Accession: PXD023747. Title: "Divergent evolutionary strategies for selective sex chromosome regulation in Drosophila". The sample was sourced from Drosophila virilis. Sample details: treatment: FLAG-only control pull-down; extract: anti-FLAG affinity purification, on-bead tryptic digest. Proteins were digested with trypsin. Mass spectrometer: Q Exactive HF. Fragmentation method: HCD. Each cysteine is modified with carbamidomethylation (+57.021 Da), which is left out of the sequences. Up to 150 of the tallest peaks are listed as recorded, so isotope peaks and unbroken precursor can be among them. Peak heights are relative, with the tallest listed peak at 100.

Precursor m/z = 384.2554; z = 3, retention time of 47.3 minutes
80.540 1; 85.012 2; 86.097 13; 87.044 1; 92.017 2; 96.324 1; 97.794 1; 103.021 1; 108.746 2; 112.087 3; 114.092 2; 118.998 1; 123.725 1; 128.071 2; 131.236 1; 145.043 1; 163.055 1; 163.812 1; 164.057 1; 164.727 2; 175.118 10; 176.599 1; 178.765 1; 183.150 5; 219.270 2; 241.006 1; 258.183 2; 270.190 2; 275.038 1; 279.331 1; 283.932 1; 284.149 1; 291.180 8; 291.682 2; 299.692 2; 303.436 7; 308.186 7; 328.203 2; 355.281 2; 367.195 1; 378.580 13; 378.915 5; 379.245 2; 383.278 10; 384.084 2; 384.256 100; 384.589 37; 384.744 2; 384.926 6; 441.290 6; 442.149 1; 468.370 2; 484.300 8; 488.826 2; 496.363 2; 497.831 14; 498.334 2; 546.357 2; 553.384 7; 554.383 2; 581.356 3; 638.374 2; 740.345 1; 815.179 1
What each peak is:
ion	m/z
imm L/I	86.097
imm R-NH3	112.087
y1	175.118
b2	270.190
y5-NH3++	291.180
y5-NH3++ isotope	291.682
y5++	299.692
y6++	328.203
a3	355.281
p-NH3+++	378.580
p-NH3+++ isotope	378.915
p+++	384.256
p+++ isotope	384.589
p+++ 2nd isotope	384.926
y8++	441.290
a4	468.370
y4-NH3	484.300
b9++	488.826
b4	496.363
y9++	497.831
y9++ isotope	498.334
b5	553.384
b5 isotope	554.383
y5-NH3	581.356
y6-NH3	638.374
Best hit: RIILGPGLRR
Confidence: 95%
Could also be: none close
Modifications: none
Molecular formula: C51H95N19O11
Calculated monoisotopic mass: 1149.7458 Da
Mass error: -1.3 ppm
Matched intensity: 76%
Backbone bonds with an ion: 5 of 9
Source protein: Exosome complex component RRP40 (Dvir\GJ22758, B4LVK2)
Position in protein: 25-34
Species: Drosophila virilis
Order taken from the database: P6-R9